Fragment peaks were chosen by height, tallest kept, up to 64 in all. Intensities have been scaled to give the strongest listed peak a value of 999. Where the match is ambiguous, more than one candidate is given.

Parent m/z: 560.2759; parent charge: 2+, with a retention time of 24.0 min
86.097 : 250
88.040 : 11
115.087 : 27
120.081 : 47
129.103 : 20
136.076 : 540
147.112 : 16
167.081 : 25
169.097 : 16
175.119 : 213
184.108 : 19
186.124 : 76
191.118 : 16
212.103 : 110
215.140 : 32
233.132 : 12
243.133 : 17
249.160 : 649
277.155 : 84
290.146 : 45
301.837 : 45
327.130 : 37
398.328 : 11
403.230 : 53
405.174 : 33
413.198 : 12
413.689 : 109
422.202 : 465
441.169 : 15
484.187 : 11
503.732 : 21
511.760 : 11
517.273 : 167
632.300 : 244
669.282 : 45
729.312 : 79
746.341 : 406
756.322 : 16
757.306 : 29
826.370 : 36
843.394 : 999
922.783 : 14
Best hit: LYPNDNLDR
Match probability: 0.99
Modified residues: none
Molecular formula: C48H74N14O17
Calculated monoisotopic mass: 1118.5356 Da
Mass error: +1.4 ppm
Bonds covered: 8 of 8
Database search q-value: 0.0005
Source protein: Alpha-1,4 glucan phosphorylase (SMACR_09126, A0A8S8ZGG3)
Residues: 337-345
Species: Sordaria macrospora
Observed mass: 1118.537 Da
Residues whose order the peaks leave open: none
Peak identities:
y1	175.119
y2	290.146
y3	403.230
y4	517.273
y5	632.300
y6	746.341
y7	843.394
y7++	422.202
y8++	503.732
b2	277.155
y6-NH3	729.312
y7-NH3	826.370
y7-H2O++	413.198
y7-NH3++	413.689
a2	249.160
internal PN-CO	184.108
internal PN	212.103
internal PND	327.130
internal PNDNLD	669.282
immonium L/I	86.097
immonium D	88.040
immonium Y	136.076

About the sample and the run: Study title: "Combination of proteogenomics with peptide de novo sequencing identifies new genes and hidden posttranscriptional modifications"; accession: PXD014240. The sample under study is from Sordaria macrospora. Experimental condition: strain: R19027 (wild type); genotype: wild type; genome: PRJNA391581; material: mycelium; time: 7 days; medium: BMM liquid medium; method: trypsin digestion, pH 8. Digested with trypsin.